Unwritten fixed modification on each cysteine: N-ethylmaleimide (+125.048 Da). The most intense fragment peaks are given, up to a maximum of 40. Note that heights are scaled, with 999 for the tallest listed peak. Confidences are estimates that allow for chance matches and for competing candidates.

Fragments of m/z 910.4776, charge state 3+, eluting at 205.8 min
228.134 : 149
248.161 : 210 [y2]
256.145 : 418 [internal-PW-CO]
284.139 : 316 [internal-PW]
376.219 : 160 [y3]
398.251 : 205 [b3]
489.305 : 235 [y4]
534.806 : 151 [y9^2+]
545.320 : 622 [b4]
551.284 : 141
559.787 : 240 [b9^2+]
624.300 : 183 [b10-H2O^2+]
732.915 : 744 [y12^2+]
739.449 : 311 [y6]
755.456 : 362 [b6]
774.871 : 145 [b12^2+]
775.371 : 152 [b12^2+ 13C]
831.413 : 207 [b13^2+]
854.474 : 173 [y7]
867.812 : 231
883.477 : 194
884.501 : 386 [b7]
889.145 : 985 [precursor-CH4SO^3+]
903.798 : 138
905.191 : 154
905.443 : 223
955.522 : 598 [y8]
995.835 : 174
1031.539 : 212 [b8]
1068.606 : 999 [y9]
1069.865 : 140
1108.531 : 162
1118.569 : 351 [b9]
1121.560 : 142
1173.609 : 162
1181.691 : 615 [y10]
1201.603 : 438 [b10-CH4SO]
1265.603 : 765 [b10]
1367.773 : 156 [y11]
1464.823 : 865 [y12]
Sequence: RIQFPIEM(ox)SM(ox)PWILTDHILQTK
Confidence in the match: very strong
Competing matches: none in contention
PTMs: oxidation on M8 and oxidation on M10; Chemical formula: C124H197N31O34S2; Monoisotopic mass: 2728.4081 Da; Mass error: +1.1 ppm; Matched intensity: 85%; Neutral mass: 2728.411 Da

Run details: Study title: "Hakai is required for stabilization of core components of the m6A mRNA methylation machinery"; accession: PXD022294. The sample was prepared from Drosophila melanogaster. Peptides were produced with trypsin as the protease. Which instrument and fragmentation? Q Exactive Plus and HCD.